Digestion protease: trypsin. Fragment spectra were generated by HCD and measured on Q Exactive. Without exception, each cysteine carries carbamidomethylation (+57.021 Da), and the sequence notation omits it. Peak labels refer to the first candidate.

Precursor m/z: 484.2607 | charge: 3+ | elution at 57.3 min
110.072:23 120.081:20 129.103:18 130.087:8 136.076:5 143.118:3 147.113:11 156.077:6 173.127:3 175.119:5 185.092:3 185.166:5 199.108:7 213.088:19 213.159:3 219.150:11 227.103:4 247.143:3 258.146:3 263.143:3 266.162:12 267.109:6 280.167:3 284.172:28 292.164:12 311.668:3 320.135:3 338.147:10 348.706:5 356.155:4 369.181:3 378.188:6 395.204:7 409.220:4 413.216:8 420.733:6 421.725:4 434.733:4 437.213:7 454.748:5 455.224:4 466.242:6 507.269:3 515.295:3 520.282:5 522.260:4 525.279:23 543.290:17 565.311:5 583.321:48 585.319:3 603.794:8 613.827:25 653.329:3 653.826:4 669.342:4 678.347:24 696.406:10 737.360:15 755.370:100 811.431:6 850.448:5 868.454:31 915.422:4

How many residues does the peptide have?
13 residues long.

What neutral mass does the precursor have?
1449.760 Da, the result of (m/z minus 1.00728) times 3.

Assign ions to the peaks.
147.113 (y1), 284.172 (y2), 413.216 (y3), 583.321 (y5), 292.164 (y5(2+)), 696.406 (y6), 348.706 (y6(2+)), 811.431 (y7), 454.748 (y8(2+)), 543.290 (b5), 755.370 (b7), 378.188 (b7(2+)), 868.454 (b8), 434.733 (b8(2+)), 129.103 (y1-H2O), 130.087 (y1-NH3), 266.162 (y2-H2O), 395.204 (y3-H2O), 466.242 (y4-H2O), 565.311 (y5-H2O), 525.279 (b5-H2O), 263.143 (b5-H2O(2+)), 311.668 (b6-H2O(2+)), 737.360 (b7-H2O), 369.181 (b7-H2O(2+)), 850.448 (b8-H2O), 515.295 (a5), 185.092 (SP internal), 185.166 (IV-CO internal), 213.088 (PD internal), 213.159 (IV internal), 267.109 (EH internal), 320.135 (AEH-H2O internal), 338.147 (AEH internal), 437.213 (VAEH internal), 110.072 (Imm-H)

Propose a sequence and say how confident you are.
EGRLSPDIVAEHK, 99%

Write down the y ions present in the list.
y1, y2, y3, y5, y6, y7 and y8.

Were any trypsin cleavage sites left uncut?
The peptide has 1, after R3.